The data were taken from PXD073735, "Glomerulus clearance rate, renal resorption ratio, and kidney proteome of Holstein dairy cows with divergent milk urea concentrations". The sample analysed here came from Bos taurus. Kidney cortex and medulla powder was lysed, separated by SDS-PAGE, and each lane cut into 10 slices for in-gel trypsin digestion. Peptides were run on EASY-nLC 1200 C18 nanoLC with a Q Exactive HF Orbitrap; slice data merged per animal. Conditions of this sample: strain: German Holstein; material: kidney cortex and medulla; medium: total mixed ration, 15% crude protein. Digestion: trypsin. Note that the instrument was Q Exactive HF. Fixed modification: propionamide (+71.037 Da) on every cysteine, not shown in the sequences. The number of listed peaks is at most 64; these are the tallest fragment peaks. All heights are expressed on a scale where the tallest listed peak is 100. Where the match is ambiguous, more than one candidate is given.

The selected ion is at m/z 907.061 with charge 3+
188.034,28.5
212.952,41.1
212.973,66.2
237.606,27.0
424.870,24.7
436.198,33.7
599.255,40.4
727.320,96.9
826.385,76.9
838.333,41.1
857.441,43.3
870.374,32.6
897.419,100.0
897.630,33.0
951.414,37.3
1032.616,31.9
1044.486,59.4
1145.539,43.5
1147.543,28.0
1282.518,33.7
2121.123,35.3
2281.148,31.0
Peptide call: GNDDHWIIDTDYETFAVQYSCR - 90%
Mods: only the fixed ones
Share of listed intensity explained: 57%
Bond coverage: 10 of 21
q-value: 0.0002
Protein: Retinol-binding protein 4 (RBP4, P18902)
Position in protein: 100-121
Protein's organism: Bos taurus
Order taken from the database: G1-I7, D9-D11, Y12-E13, S20-R22
Assignments: y3 = 436.198; y4 = 599.255; y5 = 727.320; y6 = 826.385; b7 = 838.333; y7 = 897.419; b8 = 951.414; y8 = 1044.486; y9 = 1145.539; b11 = 1282.518